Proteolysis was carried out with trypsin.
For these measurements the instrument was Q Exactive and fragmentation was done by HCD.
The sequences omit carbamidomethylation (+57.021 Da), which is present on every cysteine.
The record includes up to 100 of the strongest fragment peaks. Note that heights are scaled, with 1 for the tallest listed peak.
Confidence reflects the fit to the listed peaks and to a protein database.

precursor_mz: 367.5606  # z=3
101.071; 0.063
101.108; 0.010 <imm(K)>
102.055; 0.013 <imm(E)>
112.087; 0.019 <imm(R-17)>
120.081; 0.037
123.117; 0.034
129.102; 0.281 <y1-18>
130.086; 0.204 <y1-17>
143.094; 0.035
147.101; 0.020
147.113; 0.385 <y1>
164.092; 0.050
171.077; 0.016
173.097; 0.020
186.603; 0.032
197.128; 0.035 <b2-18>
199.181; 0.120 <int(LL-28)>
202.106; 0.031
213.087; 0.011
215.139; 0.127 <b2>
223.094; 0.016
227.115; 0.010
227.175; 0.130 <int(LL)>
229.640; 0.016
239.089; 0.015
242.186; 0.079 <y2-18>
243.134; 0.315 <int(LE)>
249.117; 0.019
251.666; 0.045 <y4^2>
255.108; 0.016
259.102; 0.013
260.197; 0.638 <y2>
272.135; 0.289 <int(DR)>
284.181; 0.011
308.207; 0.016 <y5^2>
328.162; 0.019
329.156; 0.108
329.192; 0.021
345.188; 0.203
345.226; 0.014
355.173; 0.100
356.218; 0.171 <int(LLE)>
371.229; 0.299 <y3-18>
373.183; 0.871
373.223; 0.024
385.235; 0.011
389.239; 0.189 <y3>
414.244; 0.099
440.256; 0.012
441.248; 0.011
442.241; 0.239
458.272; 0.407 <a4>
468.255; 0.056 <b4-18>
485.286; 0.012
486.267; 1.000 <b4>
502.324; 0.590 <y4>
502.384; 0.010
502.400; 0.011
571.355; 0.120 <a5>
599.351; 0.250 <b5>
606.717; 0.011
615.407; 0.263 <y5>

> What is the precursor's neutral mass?
1099.660 Da, which is the difference m/z − 1.00728 multiplied by 3.

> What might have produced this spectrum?
- TLDRLLELK, 98%

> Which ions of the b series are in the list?
b2, b4 and b5.

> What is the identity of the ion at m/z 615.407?
mz=615.407; ion=y5; description=the last 5 residues (LLELK), charge 1+